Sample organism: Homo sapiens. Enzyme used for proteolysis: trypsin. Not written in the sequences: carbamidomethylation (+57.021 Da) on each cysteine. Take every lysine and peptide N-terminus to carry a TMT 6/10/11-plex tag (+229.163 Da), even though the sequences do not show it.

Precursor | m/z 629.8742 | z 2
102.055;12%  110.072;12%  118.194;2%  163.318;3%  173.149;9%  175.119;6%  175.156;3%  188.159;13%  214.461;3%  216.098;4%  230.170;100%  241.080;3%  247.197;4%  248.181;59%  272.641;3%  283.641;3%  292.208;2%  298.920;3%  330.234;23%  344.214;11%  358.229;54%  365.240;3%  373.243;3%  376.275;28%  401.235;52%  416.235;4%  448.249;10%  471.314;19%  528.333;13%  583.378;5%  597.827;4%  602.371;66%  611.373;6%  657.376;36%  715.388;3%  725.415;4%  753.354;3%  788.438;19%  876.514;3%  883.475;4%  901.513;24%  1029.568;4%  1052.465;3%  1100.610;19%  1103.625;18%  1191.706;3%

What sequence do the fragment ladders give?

Neutral mass 1257.734 Da (precursor m/z 629.8742, 2+).

Stepping through the y ions from the C-terminus, beginning from water plus a proton (19.018):
y1 376.275: +357.257 = K(+229.16)
y3 602.371: +226.096 = perhaps E + P (order unknown)
y 788.438: +186.067 = perhaps W, or A + D, or E + G (order unknown)
y 901.513: +113.075 = L/I
Last y ion to whole peptide (MH+): 357.23 = Q with the terminal +229.16

b ladder as read from the N-terminus, with a proton (1.007) as the base:
b1 358.229: +357.222 = Q with the terminal +229.16
b2 471.314: +113.085 = L/I
b3 528.333: +57.019 = G
b4 657.376: +129.043 = E
b6 883.475: +226.099 = perhaps E + P (order unknown)
Whole peptide (MH+, less water) minus the last b ion: 357.26 = K(+229.16)

Putting the steps together: QLGE<226.099>K. This is not a full sequence. Each L may be isoleucine.

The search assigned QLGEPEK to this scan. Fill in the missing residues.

226.099: PE, 226.095 by calculation
Calculated mass 1257.733 Da; observed 1257.734 Da.

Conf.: 95%
Peaks accounted for: 102.06 imm(E), 230.17 intact tag, 330.23 a1, 358.23 b1, 376.28 y1, 471.31 b2, 528.33 b3, 602.37 y3, 657.38 b4, 788.44 y5, 883.48 b6, 901.51 y6